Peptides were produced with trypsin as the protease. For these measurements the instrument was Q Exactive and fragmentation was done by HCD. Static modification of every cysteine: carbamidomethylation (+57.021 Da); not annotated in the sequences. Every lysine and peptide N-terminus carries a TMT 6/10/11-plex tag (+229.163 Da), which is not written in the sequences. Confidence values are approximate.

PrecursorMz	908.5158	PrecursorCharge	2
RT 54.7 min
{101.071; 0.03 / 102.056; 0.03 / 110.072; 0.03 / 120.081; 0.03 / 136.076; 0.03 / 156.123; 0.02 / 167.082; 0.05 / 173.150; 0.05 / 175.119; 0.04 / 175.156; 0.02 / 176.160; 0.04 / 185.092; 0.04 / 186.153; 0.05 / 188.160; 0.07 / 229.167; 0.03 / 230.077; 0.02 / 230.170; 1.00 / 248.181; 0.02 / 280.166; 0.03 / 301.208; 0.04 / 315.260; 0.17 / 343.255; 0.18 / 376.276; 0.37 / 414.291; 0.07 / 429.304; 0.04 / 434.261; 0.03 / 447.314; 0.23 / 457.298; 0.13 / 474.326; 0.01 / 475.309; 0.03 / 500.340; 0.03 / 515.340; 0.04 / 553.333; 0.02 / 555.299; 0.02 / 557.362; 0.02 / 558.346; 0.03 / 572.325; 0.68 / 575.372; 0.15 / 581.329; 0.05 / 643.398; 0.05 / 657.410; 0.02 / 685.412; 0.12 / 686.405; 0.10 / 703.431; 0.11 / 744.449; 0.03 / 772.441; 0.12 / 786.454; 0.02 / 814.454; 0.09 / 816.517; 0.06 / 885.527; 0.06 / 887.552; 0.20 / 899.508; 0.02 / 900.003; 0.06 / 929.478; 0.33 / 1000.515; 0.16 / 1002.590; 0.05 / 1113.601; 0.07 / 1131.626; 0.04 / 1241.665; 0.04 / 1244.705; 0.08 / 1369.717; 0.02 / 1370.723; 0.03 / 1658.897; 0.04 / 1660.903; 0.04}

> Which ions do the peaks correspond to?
{"y1 +K": 376.276, "y2 +A": 447.314, "y3 +Q": 575.372, "y4 +Q": 703.431, "y5 +L": 816.517, "y6 +A": 887.552, "y8 +ED": 1131.626, "y9 +L": 1244.705, "b1 +L": 343.255, "b2 +N": 457.298, "b3 +D": 572.325, "b4 +L": 685.412, "b5 +E": 814.454, "b6 +D": 929.478, "b7 +A": 1000.515, "b8 +L": 1113.601, "b9 +Q": 1241.665, "b10 +Q": 1369.717, "y3-H2O": 557.362, "y3-NH3": 558.346, "y4-NH3": 686.405, "b3-NH3": 555.299, "a1": 315.260, "a2": 429.304, "a4": 657.410, "a5": 786.454, "p-H2O 2+": 899.508, "p-NH3 2+": 900.003, "int ND": 230.077, "Imm-Q": 101.071, "Imm-E": 102.056, "tag ion": 230.170, "b10 isotope": 1370.723}

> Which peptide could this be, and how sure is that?
LNDLEDALQQAK
Posterior probability: 0.99
Other contenders: none

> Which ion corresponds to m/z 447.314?
At m/z 447.314 the ion is y2, which denotes the last 2 residues (AK), charge 1+.